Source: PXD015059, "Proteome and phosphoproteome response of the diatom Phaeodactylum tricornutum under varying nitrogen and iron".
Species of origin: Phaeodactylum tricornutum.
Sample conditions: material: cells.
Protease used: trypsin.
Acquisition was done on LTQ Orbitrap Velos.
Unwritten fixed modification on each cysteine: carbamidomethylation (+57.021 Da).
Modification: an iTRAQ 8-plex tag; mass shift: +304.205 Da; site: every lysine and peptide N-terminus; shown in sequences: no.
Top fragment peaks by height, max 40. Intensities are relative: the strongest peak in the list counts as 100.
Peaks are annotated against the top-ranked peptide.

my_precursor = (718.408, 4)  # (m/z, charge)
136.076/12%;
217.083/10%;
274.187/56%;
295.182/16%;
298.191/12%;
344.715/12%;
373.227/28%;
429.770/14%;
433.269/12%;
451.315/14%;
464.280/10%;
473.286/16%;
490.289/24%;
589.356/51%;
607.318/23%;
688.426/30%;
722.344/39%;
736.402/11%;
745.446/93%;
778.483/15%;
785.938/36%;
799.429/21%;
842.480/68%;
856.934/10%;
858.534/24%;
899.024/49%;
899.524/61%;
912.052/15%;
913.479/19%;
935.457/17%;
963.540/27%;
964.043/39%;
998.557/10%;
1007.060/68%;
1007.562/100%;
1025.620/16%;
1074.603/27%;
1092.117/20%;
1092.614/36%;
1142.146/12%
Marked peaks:
m/z 274.187: y2
m/z 607.318: y5
m/z 722.344: y6
m/z 935.457: y8
m/z 736.402: y13^2
m/z 785.938: y14^2
m/z 842.480: y15^2
m/z 899.024: y16^2
m/z 963.540: y17^2
m/z 1007.060: y18^2
m/z 1092.117: y20^2
m/z 433.269: b1
m/z 490.289: b2
m/z 589.356: b3
m/z 688.426: b4
m/z 745.446: b5
m/z 858.534: b6
m/z 1074.603: b8
m/z 778.483: b12^2
m/z 912.052: b15^2
m/z 1025.620: b17^2
m/z 998.557: y18-NH3^2
m/z 217.083: internal SE
m/z 899.524: y16^2 M+1
m/z 964.043: y17^2 M+1
m/z 1007.562: y18^2 M+1
m/z 1092.614: y20^2 M+1
Plausible peptides:
1. QGVVGISEIIVRPGLINVDFADVR: 90%
Theoretical neutral mass: 2869.6332 Da | Share of listed intensity explained: 83% | Bond coverage: 18 of 23 | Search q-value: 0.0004 | Species: Phaeodactylum tricornutum | Neutral mass: 2869.603 Da | Order not shown by the fragments: P13-L15, F20-D22, V23-R24